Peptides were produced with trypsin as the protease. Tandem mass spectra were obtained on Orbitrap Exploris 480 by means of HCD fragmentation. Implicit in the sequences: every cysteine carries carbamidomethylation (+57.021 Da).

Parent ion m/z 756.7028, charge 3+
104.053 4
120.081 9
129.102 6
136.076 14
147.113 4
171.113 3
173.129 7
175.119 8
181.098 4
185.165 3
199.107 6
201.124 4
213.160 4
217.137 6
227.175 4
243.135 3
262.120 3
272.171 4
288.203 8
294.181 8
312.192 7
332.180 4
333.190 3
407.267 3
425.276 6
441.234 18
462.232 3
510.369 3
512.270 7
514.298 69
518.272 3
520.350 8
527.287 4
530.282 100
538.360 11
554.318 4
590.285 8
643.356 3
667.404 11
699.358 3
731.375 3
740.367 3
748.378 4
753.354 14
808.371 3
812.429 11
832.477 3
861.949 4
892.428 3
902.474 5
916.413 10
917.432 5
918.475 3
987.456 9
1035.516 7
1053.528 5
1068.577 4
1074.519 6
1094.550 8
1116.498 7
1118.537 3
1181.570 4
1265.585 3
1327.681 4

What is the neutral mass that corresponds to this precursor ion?
2267.087 Da, where the mass equals 3 times (m/z − 1.00728).

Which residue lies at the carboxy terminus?
Arginine [R].

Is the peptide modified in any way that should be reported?
Negative.

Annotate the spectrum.
175.119 [y1 +R]; 333.190 [y3 +TG]; 462.232 [y4 +E]; 590.285 [y5 +Q]; 753.354 [y6 +Y]; 916.413 [y7 +Y]; 987.456 [y8 +A]; 1116.498 [y9 +E]; 699.358 [b6]; 812.429 [b7 +L]; 1053.528 [b10 +PGS]; 1035.516 [b10-18]; 518.272 [b10-18^2]; 136.076 [imm Y]

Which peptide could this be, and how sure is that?
YVAHLDLPGSVEAYYQETGR (confidence 0.99)

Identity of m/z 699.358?
mz=699.358; ion=b6; description=the first 6 residues (YVAHLD), charge 1+

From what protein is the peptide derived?
DNA helicase RecQ (recQ, Q1MDT2, Rhizobium johnstonii), residues 318 to 337; the same sequence is also encoded elsewhere (other genes: 10).

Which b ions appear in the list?
b6, b7 and b10.